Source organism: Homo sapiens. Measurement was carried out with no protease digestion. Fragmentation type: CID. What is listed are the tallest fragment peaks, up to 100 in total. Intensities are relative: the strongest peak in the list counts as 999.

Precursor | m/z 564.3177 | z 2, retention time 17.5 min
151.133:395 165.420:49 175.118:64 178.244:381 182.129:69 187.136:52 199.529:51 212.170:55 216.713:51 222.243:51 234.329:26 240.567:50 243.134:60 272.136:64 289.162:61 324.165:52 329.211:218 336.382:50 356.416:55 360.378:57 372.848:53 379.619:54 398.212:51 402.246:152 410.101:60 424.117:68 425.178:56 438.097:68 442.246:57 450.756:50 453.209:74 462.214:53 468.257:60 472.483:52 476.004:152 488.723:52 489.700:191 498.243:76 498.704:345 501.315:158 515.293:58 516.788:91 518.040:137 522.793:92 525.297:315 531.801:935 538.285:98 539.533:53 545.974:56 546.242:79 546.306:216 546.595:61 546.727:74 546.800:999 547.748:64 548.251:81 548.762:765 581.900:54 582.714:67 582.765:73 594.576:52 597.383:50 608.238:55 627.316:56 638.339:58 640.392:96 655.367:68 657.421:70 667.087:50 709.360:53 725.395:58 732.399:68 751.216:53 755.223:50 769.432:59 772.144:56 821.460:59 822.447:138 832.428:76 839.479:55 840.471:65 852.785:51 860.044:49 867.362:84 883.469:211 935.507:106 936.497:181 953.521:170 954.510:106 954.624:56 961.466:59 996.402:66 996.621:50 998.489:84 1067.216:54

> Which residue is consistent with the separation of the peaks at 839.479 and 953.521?
The residue mass of asparagine (N) is 114.043, which matches the gap of 114.042.

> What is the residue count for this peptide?
Number of residues: 9.

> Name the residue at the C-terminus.
The residue is arginine (R).

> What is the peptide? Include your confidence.
QVNERVLNR
Confidence in the match: 99%

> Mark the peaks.
175.118 -> y1+, 289.162 -> y2+, 402.246 -> y3+, 501.315 -> y4+, 657.421 -> y5+, 329.211 -> y5++, 450.756 -> y7++, 627.316 -> b5+, 839.479 -> b7+, 953.521 -> b8+, 272.136 -> y2-NH3+, 640.392 -> y5-NH3+, 769.432 -> y6-NH3+, 883.469 -> y7-NH3+, 442.246 -> y7-NH3++, 324.165 -> b3-H2O+, 453.209 -> b4-H2O+, 709.360 -> b6-NH3+, 821.460 -> b7-H2O+, 822.447 -> b7-NH3+, 935.507 -> b8-H2O+, 936.497 -> b8-NH3+, 468.257 -> b8-H2O++

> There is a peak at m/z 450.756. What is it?
That's y7++ at m/z 450.756, in other words the last 7 residues (NERVLNR), charge 2+.

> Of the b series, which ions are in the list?
b5, b7 and b8.